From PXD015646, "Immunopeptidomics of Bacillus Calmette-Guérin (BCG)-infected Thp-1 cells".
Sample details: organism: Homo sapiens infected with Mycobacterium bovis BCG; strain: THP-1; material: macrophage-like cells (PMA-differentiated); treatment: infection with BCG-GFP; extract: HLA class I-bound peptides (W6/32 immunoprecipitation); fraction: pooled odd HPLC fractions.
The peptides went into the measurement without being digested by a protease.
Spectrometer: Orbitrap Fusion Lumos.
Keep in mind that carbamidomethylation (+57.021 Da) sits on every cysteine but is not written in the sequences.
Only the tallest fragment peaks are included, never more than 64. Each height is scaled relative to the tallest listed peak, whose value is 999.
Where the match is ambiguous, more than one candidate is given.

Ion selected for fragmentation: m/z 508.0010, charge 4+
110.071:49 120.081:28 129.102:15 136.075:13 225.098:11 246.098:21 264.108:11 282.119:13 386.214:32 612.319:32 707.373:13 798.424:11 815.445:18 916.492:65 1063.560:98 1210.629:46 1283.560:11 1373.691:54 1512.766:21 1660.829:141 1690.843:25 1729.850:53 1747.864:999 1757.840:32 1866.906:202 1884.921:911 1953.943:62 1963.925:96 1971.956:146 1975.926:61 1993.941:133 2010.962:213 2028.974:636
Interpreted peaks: 386.21 (y4+) | 815.45 (y8+) | 916.49 (y9+ +T) | 1063.56 (y10+ +F) | 1210.63 (y11+ +F) | 1373.69 (y12+ +Y) | 1660.83 (y14+ +MR) | 1747.86 (y15+ +S) | 1884.92 (y16+ +H) | 1971.96 (y17+ +S) | 282.12 (b3+ +GSH) | 1953.94 (b17+) | 612.32 (y6-NH3+) | 798.42 (y8-NH3+) | 1512.77 (y13-NH3+) | 1729.85 (y15-H2O+) | 1866.91 (y16-H2O+) | 264.11 (b3-H2O+) | 1283.56 (b11-H2O+) | 2028.97 (p+) | 225.10 (int(SH)) | 110.07 (immonium H) | 120.08 (immonium F) | 136.08 (immonium Y)
Match: GSHSMRYFFTSVSRPGRG
Probability correct: 99%
Could also be: none close
Chemical formula: C88H133N29O25S
Theoretical neutral mass: 2027.9748 Da
Cleavages seen: 11 of 17
Neutral mass: 2027.975 Da